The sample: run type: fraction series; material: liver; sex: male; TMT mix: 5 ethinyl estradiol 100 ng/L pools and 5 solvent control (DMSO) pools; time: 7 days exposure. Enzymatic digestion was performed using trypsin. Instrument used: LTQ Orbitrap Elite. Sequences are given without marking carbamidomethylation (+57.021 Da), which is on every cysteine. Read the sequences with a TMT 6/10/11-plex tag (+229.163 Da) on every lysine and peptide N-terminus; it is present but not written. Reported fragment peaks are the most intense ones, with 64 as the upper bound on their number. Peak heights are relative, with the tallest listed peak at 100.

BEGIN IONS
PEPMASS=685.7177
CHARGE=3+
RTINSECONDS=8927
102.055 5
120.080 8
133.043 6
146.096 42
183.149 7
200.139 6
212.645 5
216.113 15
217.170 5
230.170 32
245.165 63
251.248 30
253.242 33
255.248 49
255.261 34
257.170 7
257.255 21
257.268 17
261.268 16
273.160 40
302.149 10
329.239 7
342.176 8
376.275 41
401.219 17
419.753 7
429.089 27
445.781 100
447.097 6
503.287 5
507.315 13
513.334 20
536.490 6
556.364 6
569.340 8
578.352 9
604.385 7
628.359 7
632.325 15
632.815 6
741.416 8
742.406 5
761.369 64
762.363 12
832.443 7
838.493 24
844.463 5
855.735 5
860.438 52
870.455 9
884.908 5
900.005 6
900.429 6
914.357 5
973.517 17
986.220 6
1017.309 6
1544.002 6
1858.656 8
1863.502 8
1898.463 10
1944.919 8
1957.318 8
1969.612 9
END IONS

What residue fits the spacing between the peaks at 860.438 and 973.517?
Gap: 113.079 | Match: leucine or isoleucine (L/I) | Residue mass: 113.084

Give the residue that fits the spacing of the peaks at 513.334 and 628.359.
The observed gap, 115.025, agrees with the residue mass of aspartate (D), 115.027.

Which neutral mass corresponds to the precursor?
2054.131 Da; that is (m/z − 1.00728) times 3.

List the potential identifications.
CIEEVIMIPLDHK, probability 99%

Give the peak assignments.
E immonium = 102.055; C(cam) immonium = 133.043; intact tag = 230.170; y2 2+ = 257.170; y1 = 376.275; y5 2+ = 419.753; b2 = 503.287; y2 = 513.334; y3 = 628.359; b3 = 632.325; b4 = 761.369; a5 = 832.443; y5 = 838.493; b5 = 860.438; b6 = 973.517

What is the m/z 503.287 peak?
The ion at m/z 503.287 is b2, corresponding to the first 2 residues (CI), charge 1+.

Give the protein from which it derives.
6-pyruvoyl tetrahydrobiopterin synthase (A0A3Q2ECT9), residues 82 to 94; it is shared, with other genes numbering 1.

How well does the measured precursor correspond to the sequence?
The mass error is +0.1 ppm, as the calculated m/z is 685.7176.